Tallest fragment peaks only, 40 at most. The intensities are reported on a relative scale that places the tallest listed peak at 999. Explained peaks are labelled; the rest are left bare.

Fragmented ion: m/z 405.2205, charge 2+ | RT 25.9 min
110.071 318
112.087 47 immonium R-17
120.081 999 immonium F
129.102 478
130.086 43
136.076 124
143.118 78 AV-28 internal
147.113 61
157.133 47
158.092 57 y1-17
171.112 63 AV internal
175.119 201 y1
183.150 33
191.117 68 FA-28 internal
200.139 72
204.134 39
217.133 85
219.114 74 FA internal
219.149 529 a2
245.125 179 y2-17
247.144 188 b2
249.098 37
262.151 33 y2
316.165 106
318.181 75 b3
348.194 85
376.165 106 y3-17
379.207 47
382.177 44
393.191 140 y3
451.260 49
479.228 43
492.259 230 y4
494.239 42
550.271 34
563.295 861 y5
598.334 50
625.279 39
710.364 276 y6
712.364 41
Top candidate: VFAVMSR
Est. probability: 0.99
Mods: none | Molecular formula: C36H60N10O9S | Intensity explained: 69% | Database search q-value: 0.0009

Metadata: Enzyme: trypsin. MS instrument: Q Exactive | fragmentation: HCD.